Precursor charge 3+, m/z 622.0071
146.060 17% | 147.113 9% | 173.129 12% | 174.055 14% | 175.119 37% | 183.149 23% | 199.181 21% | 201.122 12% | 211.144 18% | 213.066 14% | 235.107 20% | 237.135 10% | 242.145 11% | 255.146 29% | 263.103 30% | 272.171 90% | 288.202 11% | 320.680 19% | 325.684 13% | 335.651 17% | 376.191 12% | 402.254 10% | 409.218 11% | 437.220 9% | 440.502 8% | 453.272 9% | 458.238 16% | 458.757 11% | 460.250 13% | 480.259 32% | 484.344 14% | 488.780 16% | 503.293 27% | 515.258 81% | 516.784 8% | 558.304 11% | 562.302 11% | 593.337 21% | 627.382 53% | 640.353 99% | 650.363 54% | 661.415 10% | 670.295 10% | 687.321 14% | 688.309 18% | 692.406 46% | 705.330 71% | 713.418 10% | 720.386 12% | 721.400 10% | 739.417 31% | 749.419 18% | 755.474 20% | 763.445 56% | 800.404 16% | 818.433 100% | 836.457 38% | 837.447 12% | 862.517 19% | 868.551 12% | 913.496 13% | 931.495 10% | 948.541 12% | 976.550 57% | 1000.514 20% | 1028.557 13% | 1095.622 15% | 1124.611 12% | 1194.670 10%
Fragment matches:
- y1, 175.119
- y2, 272.171
- y4, 458.238
- y5, 515.258
- y6, 705.330
- y8, 931.495
- y9, 1028.557
- y10^2+, 558.304
- b4, 409.218
- b5, 480.259
- b6, 593.337
- b7, 692.406
- b8, 749.419
- b9, 836.457
- y2-17, 255.146
- y6-18, 687.321
- y6-17, 688.309
- y7-18, 800.404
- y8-18, 913.496
Match: ASLHALVGSPIIW(kyn)GGEPR (90%)
PTMs: oxidation to kynurenine on W13; Intensity explained: 36%; Bonds covered: 12 of 17; Precursor neutral mass: 1862.999 Da

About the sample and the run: Sample organism: Homo sapiens. Sample details: material: cells; extract: streptavidin pull-down of biotinylated proteins. The digestion used trypsin. Which instrument? Q Exactive HF. These are deconvoluted peaks, so an ion of higher charge, the precursor included, can appear at its 1+ m/z.